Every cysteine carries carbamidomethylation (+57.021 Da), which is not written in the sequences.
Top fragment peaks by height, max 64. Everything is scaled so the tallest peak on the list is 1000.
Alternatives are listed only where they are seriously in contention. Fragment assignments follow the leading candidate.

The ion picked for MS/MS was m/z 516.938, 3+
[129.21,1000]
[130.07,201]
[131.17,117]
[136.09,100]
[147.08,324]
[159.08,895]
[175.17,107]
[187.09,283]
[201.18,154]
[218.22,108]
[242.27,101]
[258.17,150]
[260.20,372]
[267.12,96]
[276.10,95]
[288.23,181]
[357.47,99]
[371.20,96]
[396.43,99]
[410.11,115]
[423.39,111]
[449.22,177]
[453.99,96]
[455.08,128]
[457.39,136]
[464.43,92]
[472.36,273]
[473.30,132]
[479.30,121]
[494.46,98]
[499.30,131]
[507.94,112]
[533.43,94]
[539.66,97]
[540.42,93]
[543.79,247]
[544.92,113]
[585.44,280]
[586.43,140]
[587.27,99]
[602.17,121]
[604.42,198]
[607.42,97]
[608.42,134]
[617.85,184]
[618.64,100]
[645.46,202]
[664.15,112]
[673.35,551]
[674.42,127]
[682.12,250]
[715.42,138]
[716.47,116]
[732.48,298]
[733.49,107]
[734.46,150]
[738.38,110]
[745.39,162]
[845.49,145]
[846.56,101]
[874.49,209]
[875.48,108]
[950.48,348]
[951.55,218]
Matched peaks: {"y1-H2O+": 129.21, "a2+": 159.08, "y12-H2O++ or y12-NH3++": 673.35, "y2+": 260.20, "y8+": 950.48, "y1+": 147.08, "b2+": 187.09, "y4+": 472.36, "y12++": 682.12, "y8+ iso1": 951.55, "b12++": 645.46, "y11++": 617.85, "y6+": 738.38}
Top candidate: SVQGVKPDEHPDLK 99%
PTMs: none; Molecular formula: C67H109N19O23; Intensity explained: 43%; Cleavages seen: 7 of 13

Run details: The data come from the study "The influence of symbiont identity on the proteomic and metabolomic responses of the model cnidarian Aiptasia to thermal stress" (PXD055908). Species: Exaiptasia diaphana. Conditions of this sample: material: host tissue fraction (symbionts removed). Cleaved with trypsin. Acquisition details: instrument Orbitrap Fusion Lumos, fragmentation HCD. Low-resolution MS/MS; allow 0.5 m/z on fragment masses.